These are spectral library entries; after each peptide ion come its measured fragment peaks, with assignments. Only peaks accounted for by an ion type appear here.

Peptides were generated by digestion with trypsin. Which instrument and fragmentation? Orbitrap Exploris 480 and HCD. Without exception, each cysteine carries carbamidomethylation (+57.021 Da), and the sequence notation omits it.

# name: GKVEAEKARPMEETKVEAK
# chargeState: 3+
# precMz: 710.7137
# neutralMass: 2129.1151
m/e, Abundance, assignment
102.055, 84, E immonium
129.103, 912, y1-H2O
147.113, 162, y1
186.124, 698, b2
218.150, 469, y2
267.182, 190, b3-H2O
285.192, 306, b3
329.181, 77, y3-H2O
347.191, 83, y3
414.237, 115, b4
485.276, 201, b5
649.009, 432, y17^3
694.864, 161, y12^2
704.712, 545, p-H2O^3
705.044, 774, p-NH3^3
758.914, 188, y13^2
787.413, 75, y7-NH3
823.434, 266, y14^2
842.939, 123, b15^2
858.954, 496, y15^2
883.966, 83, b16-NH3^2
892.477, 87, b16^2
914.467, 114, y16-H2O^2
923.474, 999, y16^2
956.997, 420, b17^2
964.010, 87, y17-H2O^2
973.009, 919, y17^2
992.511, 113, b18^2
993.016, 156, b18^2 13C
1161.591, 81, y10
P(correct): 99%

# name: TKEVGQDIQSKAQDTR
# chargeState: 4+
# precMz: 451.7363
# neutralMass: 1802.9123
m/e, Abundance, assignment
101.071, 247, Q immonium
102.055, 57, E immonium
186.088, 82, int(GQ)
201.124, 243, int(EV-CO)
216.135, 91, int(SK)
229.118, 56, int(EV)
230.150, 140, b2
276.167, 999, y2
301.114, 82, int(GQD)
359.193, 114, b3
371.176, 65, b7-NH3^2
379.688, 139, b7^2
391.194, 81, y3
403.212, 441, y7^2
458.237, 676, y8-H2O^2
458.731, 925, y8-NH3^2
467.242, 476, y8^2
515.282, 112, b5
519.251, 120, y4
523.783, 219, y9^2
581.298, 311, y10^2
590.290, 339, y5
636.813, 83, y11-NH3^2
643.342, 62, b6
718.386, 113, y6
741.346, 116, b7-NH3
758.369, 476, b7
805.419, 185, y7
P(correct): 99%

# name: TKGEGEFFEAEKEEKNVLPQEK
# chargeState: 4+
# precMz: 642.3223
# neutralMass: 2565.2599
m/e, Abundance, assignment
102.055, 140, E immonium
120.081, 459, F immonium
129.102, 999, y1-H2O
147.113, 63, y1
159.077, 55, int(GE-CO)
186.124, 60, int(KG)
187.072, 84, int(GE)
230.150, 148, b2
501.268, 472, y4
602.277, 82, b6
614.351, 167, y5
638.071, 73, p-NH3^4
638.317, 69, p-NH3^4 13C
713.424, 77, y6
717.693, 58, y18^3
749.348, 164, b7
771.414, 191, y13^2
779.716, 237, y20^3
835.935, 207, y14^2
870.409, 86, b15^2
896.418, 64, b8
909.468, 147, y15^2
983.003, 96, y16^2
P(correct): 99%